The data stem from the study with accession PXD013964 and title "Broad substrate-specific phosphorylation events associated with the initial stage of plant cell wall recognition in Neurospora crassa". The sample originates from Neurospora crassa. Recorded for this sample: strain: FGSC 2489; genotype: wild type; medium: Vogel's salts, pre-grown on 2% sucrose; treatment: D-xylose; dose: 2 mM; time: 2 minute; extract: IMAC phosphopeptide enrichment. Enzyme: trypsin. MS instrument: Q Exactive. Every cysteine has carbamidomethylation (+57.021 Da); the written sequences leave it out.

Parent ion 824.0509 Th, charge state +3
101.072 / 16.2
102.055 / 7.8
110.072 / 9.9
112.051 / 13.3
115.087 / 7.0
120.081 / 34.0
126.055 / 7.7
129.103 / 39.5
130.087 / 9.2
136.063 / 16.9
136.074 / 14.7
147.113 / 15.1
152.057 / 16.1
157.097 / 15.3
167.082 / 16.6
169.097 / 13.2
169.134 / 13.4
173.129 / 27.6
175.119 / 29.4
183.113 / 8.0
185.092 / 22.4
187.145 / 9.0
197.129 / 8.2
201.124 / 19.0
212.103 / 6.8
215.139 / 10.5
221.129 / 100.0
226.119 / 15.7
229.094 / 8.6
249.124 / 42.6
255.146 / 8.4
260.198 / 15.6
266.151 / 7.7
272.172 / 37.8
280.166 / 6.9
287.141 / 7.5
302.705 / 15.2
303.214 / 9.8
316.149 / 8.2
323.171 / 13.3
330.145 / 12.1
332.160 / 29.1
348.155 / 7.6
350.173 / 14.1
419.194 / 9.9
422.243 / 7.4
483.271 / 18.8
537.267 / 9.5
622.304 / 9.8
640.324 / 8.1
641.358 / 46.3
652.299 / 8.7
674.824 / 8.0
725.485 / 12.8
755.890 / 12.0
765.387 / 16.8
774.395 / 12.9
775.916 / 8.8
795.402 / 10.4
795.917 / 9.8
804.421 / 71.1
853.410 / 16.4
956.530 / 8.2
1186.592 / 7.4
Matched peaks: 147.113 y(1) +K, 260.198 y(2) +L, 853.410 y(15)^2+, 249.124 b(2) +TF, 350.173 b(3) +T, 129.103 y(1)-H2O, 130.087 y(1)-NH3, 652.299 y(5)-NH3, 755.890 y(14)-H3PO4^2+, 804.421 y(15)-H3PO4^2+, 332.160 b(3)-H2O, 221.129 a(2), 316.149 TVD internal, 323.171 PPQ internal, 422.243 PPQV internal, 537.267 PPQVD internal, 101.072 imm Q, 102.055 imm E, 120.081 imm F
Best hit: TFTVDSNPPQVDDAAKDS[+79.9663]LELK
Posterior probability: 90%
Other contenders: none
Mods: phosphorylation on S18 | Error: -0.1 ppm | Intensity explained: 44% | Bond coverage: 5 of 21 | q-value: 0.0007 | Source protein: SacI domain-containing protein (NCU01330, Q1K7U3) | Neutral mass: 2469.131 Da | Order not shown by the fragments: T1-F2, V4-N7, P8-E20